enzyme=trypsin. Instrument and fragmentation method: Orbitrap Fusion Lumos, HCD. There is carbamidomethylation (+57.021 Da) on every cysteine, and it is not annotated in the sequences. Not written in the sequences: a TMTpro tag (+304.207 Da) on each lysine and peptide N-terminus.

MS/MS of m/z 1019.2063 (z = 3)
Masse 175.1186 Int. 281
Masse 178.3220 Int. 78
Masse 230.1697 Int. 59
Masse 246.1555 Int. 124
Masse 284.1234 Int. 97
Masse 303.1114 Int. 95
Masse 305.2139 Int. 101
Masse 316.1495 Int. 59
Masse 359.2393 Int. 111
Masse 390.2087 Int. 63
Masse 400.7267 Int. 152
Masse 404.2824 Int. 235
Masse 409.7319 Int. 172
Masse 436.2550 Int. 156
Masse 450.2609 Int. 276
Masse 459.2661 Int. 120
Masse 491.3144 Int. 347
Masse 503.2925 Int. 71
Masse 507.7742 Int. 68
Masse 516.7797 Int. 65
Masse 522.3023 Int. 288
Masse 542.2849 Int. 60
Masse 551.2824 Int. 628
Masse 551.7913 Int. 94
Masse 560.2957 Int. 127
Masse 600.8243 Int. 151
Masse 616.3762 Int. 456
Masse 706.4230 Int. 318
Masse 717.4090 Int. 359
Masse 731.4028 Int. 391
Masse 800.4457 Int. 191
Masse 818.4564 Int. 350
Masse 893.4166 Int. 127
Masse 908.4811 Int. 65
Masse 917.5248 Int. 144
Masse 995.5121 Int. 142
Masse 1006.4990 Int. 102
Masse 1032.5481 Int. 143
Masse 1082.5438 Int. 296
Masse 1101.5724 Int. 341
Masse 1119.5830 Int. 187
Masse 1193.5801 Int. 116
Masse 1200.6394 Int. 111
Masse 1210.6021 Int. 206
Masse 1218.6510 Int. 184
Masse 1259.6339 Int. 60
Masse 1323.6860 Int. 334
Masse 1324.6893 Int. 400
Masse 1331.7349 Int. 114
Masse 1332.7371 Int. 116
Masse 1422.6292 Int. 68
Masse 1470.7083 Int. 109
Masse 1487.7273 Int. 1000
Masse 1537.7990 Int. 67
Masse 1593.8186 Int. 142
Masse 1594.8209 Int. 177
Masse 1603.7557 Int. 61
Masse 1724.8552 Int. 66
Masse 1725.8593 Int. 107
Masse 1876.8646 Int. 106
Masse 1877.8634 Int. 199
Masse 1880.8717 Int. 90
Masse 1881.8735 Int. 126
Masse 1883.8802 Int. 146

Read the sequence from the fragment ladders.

Given a precursor m/z of 1019.2063 and a charge of 3+, the neutral mass equals 3054.597 Da.

Start at 19.018 (water plus a proton) and follow the y series from the C-terminus:
y1 175.1186: +156.1008 = R
y2 246.1555: +71.0369 = A
y3 359.2393: +113.0838 = L/I
y4 522.3023: +163.0630 = Y
y6 706.4230: +184.1207 = possibly A + L/I
y8 908.4811: +202.0581 = possibly A + M, or D + S
y9 995.5121: +87.0310 = S
y10 1082.5438: +87.0317 = S
y11 1210.6021: +128.0583 = Q
y12 1323.6860: +113.0839 = L/I
y ion 1593.8186: +270.1326 = possibly N + R
y ion 1724.8552: +131.0366 = M
Remaining mass between the last y ion and MH+: 1330.75 = residues left unassigned

Beginning at a proton (1.007), read the b ions from the N-terminus:
b1 404.2824: +403.2751 = V with the terminal +304.21
b2 491.3144: +87.0320 = S
b4 717.4090: +226.0946 = possibly E + P
b5 818.4564: +101.0474 = T
b6 917.5248: +99.0684 = V
b7 1032.5481: +115.0233 = D
b8 1119.5830: +87.0349 = S
b9 1218.6510: +99.0680 = V
b10 1331.7349: +113.0839 = L/I

Reading, N- to C-terminus: VS[gap 226.0946]TVDSVLM[gap 270.1326]LQSS[gap 202.0581][gap 184.1207]YLAR (unresolved stretches are given as masses). Any L could be I.

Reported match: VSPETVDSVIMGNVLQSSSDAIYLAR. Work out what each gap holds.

PE weighs 226.095, for the gap of 226.0946.
GNV weighs 270.133, for the gap of 270.1326.
SD weighs 202.059, for the gap of 202.0581.
AI weighs 184.121, for the gap of 184.1207.
Whole peptide: calculated 3054.587 Da, measured 3054.597.

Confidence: very likely, 90%
Peak identities:
  1324.6893 y12 isotope
  717.4090 b4
  818.4564 b5
  491.3144 b2
  1101.5724 b8-H2O
  1323.6860 y12
  706.4230 y6
  1082.5438 y10
  522.3023 y4
  175.1186 y1
  404.2824 b1
  1210.6021 y11
  800.4457 b5-H2O
  1119.5830 b8
  1218.6510 b9
  1594.8209 y15 isotope
  917.5248 b6
  1032.5481 b7
  1593.8186 y15
  995.5121 y9
  246.1555 y2
  1193.5801 y11-NH3
  1332.7371 b10 isotope
  1331.7349 b10
  359.2393 y3
  1200.6394 b9-H2O
  1725.8593 y16 isotope
  305.2139 whole tag
  303.1114 int MGN
  1724.8552 y16
  908.4811 y8
  316.1495 int TVD